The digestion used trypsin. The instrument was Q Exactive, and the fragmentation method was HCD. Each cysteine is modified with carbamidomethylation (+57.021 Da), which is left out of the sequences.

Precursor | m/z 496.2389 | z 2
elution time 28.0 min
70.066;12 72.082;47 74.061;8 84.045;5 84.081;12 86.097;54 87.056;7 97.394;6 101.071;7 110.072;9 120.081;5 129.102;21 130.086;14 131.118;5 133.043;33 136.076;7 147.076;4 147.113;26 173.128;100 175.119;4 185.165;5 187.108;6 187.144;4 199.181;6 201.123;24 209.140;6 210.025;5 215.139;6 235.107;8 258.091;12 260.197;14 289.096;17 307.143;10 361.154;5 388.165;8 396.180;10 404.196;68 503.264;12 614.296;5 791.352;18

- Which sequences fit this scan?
  #1 SLCQVPCK (very high)

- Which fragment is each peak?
  173.128 [a2]; 404.196 [y3]; 86.097 [imm(L/I)]; 72.082 [imm(V)]; 133.043 [imm(C(cam))]; 147.113 [y1]; 201.123 [b2]; 129.102 [y1-H2O]; 791.352 [y6]; 289.096 [CQ internal]; 130.086 [y1-NH3]; 503.264 [y4]; 70.066 [imm(P)]; 84.081 [imm(K-NH3)]; 258.091 [PC internal]; 396.180 [y6++]; 307.143 [y2]; 388.165 [CQV internal]; 101.071 [imm(Q)]; 614.296 [y5-NH3]; 84.045 [imm(Q-NH3)]; 361.154 [b3]

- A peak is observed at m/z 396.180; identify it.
  Ion y6++ is the peak at m/z 396.180: the last 6 residues (CQVPCK), charge 2+.

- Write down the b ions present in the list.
  b2 and b3.

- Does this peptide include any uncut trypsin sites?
  No missed sites.